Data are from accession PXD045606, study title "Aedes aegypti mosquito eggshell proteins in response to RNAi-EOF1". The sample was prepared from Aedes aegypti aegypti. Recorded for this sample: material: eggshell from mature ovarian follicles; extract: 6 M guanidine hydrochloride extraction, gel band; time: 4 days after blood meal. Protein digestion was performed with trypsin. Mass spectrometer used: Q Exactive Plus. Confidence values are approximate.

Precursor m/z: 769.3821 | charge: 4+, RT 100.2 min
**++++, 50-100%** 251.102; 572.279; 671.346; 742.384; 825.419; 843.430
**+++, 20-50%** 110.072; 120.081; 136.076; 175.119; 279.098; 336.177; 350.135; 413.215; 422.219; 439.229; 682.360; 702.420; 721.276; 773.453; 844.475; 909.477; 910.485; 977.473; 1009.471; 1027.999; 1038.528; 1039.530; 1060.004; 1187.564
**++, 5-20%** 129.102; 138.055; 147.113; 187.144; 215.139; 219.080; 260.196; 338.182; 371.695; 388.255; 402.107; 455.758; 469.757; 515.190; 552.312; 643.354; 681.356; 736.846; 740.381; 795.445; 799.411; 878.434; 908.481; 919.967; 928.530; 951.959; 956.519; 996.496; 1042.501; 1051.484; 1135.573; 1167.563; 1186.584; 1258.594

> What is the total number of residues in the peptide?
Residues: 27.

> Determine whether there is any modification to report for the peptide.
Yes, as follows: oxidation on M13 and oxidation on M19.

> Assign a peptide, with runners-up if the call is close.
RTEANVATLTDFM[Oxidation]RPYSNM[Oxidation]AATNVQIK (prob. 0.99)

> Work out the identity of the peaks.
120.081,imm(F)
129.102,y1-H2O
136.076,imm(Y)
147.113,y1
187.144,int. TL-CO
215.139,int. TL
219.080,int. M[Oxidation]A
251.102,int. YS
260.196,y2
336.177,b6++
371.695,b7++
388.255,y3
413.215,b8-H2O++
422.219,b8++
469.757,b9-H2O++
572.279,b5
643.354,a6
671.346,b6
702.420,y6
742.384,b7
773.453,y7
825.419,b8-H2O
843.430,b8
878.434,y15++
919.967,y16-CH4SO++
951.959,y16++
956.519,b9
977.473,y17-CH4SO++
1009.471,y17++
1027.999,y18-CH4SO++
1042.501,b18++
1051.484,y18-NH3++
1060.004,y18++

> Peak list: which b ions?
b5, b6, b7, b8, b9 and b18.

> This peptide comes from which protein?
Tyrosinase copper-binding domain-containing protein (5575366, Q16P46), residues 653 to 679; the same sequence is also encoded elsewhere (other genes: 1).

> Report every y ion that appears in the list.
y1, y2, y3, y6, y7, y15, y16, y17 and y18.

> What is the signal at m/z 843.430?
The peak at m/z 843.430 is the ion b8, which here means the first 8 residues (RTEANVAT), charge 1+.